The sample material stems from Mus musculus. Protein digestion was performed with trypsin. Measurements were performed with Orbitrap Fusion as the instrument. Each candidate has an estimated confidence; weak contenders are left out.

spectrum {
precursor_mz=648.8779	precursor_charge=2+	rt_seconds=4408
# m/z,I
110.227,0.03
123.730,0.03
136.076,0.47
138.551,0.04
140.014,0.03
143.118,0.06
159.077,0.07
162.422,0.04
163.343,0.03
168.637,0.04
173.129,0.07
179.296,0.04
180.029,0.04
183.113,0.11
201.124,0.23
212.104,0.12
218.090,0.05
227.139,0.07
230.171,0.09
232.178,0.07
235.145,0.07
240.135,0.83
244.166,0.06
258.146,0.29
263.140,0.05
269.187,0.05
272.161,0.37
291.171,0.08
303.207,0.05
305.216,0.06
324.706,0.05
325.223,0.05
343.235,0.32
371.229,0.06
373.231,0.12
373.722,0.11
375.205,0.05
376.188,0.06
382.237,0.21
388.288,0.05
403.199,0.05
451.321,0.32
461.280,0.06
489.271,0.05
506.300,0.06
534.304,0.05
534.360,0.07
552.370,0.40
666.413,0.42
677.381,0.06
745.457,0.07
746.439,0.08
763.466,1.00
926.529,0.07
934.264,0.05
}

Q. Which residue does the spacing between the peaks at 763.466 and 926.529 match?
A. It works out to 163.063, which fits tyrosine (Y) (residue mass 163.063).

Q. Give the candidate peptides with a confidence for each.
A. VTGLYPNTK(tmtpro)
Assignment confidence: very high, 99%

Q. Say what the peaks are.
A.
136.08	imm(Y)
159.08	internal-TG
173.13	a2
183.11	b2-H2O
201.12	b2
212.10	internal-PN
240.14	b3-H2O
258.15	b3
272.16	internal-TGL
305.22	cleaved tag
343.24	a4
371.23	b4
373.23	y4-H2O^2
373.72	y4-NH3^2
382.24	y4^2
451.32	y1
534.36	y2-H2O
552.37	y2
666.41	y3
745.46	y4-H2O
746.44	y4-NH3
763.47	y4
926.53	y5

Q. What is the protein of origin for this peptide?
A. Contactin-2 (Cntn2, Q61330), residues 877 to 885.

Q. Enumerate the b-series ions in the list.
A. b2, b3 and b4.